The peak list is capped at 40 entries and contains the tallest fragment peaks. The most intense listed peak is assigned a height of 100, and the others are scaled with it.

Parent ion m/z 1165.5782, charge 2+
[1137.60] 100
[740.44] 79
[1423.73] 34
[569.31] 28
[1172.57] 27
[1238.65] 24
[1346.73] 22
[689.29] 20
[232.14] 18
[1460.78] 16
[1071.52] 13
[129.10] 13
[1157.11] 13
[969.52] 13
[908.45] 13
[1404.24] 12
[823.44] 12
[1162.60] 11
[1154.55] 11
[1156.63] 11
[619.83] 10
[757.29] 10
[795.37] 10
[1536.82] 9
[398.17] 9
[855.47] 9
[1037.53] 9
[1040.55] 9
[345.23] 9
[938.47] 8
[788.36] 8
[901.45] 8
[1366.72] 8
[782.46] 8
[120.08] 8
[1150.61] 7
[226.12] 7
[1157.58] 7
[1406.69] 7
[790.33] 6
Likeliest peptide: MGFEEYINPVIVDERDIYK (probable, 90%)
Modified residues: none; Formula: C106H160N24O33S; Calculated monoisotopic mass: 2329.1300 Da; Mass error: +5.1 ppm; Cleavages seen: 7 of 18; Organism: Methanococcus maripaludis; Precursor neutral mass: 2329.142 Da; Order not fixed by the main ion series: M1-Y6, P9-V10, E14-K19
Peaks accounted for:
m/z 823.44: y6
m/z 938.47: y7
m/z 1037.53: y8
m/z 1150.61: y9
m/z 1346.73: y11
m/z 1460.78: y12
m/z 757.29: b6
m/z 129.10: y1-H2O
m/z 120.08: immonium F

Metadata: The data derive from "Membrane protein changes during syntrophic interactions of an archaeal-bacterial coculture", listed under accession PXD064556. The study's record names Nitratidesulfovibrio vulgaris str. Hildenborough and Methanococcus maripaludis S2. Sample details: treatment: monoculture; material: whole cells; medium: CCMA medium, anaerobic, 37 °C; time: stationary phase. Proteolysis: trypsin. The instrument in this experiment was Orbitrap Exploris 480; ions were fragmented by HCD.